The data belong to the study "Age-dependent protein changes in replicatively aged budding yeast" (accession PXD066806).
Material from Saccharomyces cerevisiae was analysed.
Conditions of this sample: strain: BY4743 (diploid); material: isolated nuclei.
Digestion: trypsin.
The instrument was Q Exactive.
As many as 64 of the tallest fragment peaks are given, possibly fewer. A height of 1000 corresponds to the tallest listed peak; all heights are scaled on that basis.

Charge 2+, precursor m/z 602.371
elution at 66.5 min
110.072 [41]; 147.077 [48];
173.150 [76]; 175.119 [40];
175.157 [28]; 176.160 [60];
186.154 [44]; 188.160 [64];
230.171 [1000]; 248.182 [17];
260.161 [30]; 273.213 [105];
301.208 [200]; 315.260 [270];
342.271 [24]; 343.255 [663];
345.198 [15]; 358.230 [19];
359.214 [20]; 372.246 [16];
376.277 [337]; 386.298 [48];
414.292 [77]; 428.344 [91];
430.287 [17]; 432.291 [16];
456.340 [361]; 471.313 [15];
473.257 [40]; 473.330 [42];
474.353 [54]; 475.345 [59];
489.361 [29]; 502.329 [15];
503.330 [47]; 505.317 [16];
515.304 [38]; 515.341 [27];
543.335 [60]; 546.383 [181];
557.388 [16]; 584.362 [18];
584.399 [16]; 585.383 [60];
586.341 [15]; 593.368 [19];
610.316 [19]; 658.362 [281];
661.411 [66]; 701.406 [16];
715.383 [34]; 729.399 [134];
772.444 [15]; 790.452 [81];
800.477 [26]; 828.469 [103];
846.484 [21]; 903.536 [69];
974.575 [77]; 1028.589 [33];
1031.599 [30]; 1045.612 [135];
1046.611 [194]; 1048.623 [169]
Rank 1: [TMT6plex]-AIEDAVK[TMT6plex]
Posterior probability: 99%
Other contenders: n/a
Chemical formula: C48[13C]8H96N10[15N]2O16
Calculated mass: 1202.7276 Da
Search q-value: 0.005
Taxon: Saccharomyces cerevisiae
Fragment matches:
intact tag: 230.17
a1: 273.21
b1: 301.21
y1: 376.28
a2: 386.30
b2: 414.29
y2: 475.35
a3: 515.34
b3: 543.34
y3: 546.38
precursor-H2O 2+: 593.37
b4: 658.36
y4: 661.41
a5: 701.41
b5: 729.40
y5-H2O: 772.44
y5: 790.45
a6: 800.48
b6: 828.47
y6: 903.54